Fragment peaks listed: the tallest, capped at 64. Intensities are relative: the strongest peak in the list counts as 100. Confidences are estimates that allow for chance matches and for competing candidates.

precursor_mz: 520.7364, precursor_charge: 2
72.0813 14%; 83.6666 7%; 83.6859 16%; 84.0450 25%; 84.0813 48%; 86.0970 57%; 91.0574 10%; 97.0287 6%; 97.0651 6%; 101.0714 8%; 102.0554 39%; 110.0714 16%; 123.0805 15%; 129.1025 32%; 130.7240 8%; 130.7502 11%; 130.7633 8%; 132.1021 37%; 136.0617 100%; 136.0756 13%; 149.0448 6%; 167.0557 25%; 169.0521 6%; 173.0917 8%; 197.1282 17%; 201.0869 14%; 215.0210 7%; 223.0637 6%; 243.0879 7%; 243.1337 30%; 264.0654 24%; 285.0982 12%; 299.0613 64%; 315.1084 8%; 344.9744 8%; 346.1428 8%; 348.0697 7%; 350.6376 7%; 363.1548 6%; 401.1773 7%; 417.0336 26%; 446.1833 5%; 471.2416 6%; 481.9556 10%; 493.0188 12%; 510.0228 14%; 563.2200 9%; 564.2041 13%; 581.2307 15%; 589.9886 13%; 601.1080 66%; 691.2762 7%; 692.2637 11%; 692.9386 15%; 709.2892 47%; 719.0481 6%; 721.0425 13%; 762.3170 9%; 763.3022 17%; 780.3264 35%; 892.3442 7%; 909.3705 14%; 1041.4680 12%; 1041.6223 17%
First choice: QEHADQAEI, probability 99%
Elemental formula: C42H65N13O18
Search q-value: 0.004
Neutral mass: 1039.458 Da
Order taken from the database: Q1-D5
Peak annotations:
immonium L/I: 86.0970
b6: 709.2892
immonium E: 102.0554
y1: 132.1021
b7: 780.3264
y2-H2O: 243.1337
immonium E-H2O: 84.0450
b7-NH3: 763.3022
immonium H: 110.0714
b5: 581.2307
b8: 909.3705
b5-NH3: 564.2041
b6-NH3: 692.2637
b5-H2O: 563.2200
b7-H2O: 762.3170
a1: 101.0714
b6-H2O 2+: 346.1428
b6-H2O: 691.2762
b8-NH3: 892.3442
b8-H2O 2+: 446.1833

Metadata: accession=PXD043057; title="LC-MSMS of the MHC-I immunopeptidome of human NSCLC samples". Species sampled: Homo sapiens. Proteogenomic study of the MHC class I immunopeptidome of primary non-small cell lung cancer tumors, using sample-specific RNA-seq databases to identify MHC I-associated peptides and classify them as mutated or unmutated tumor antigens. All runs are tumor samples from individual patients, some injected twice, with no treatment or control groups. Sample details: material: lung tumor tissue; clinical group: non-small cell lung carcinoma; extract: MHC class I immunoprecipitation (W6/32), eluted peptides. A protease was not used on the sample before the peptides were measured. MS/MS acquired on orbitrap.